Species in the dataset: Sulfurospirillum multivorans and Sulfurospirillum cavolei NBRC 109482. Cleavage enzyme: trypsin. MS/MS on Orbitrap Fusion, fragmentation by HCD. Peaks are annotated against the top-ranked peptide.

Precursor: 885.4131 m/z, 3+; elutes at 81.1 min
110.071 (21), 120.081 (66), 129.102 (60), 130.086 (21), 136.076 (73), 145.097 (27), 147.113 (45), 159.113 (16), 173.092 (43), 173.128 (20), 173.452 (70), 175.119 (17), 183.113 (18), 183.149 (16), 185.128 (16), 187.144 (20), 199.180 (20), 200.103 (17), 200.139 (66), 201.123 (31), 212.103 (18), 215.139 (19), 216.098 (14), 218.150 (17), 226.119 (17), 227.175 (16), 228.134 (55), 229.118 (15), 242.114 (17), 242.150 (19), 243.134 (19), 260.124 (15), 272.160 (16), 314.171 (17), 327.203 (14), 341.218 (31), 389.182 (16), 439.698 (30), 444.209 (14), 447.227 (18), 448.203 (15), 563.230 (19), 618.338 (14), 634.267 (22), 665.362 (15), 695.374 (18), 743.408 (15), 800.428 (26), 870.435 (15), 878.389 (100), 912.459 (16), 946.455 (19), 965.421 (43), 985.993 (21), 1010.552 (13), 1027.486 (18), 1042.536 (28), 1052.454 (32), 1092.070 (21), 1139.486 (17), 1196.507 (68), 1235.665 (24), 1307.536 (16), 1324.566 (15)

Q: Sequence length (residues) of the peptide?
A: 26 amino acid residues.

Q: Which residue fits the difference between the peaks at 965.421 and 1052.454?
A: The spacing comes out at 87.033. That corresponds to serine (S), residue mass 87.032.

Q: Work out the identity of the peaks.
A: 147.11 y1 | 218.15 y2 | 448.20 y4 | 563.23 y5 | 634.27 y6 | 878.39 y8 | 439.70 y8^2 | 965.42 y9 | 1052.45 y10 | 1139.49 y11 | 1196.51 y12 | 1324.57 y13 | 173.09 b2 | 260.12 b3 | 129.10 y1-H2O | 130.09 y1-NH3 | 200.14 y2-H2O | 201.12 y2-NH3 | 1307.54 y13-NH3 | 242.11 b3-H2O | 389.18 b4-H2O | 1027.49 b10-H2O | 145.10 a2 | 187.14 internal TL-CO | 200.10 internal AQ | 215.14 internal TL | 272.16 internal TLG | 120.08 imm. F | 136.08 imm. Y

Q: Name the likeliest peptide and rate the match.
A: TASFYGFTLGLTAQGSSSPFADDDAK (99%)

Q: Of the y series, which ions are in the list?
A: y1, y2, y4, y5, y6, y8, y9, y10, y11, y12 and y13.

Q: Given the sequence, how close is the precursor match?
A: Expected m/z 885.4134; deviation -0.3 ppm.

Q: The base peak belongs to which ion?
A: m/z 878.389 is y8: the last 8 residues (PFADDDAK), charge 1+.

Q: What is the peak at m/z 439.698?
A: m/z: 439.698 | Ion: y8^2 | Description: the last 8 residues (PFADDDAK), charge 2+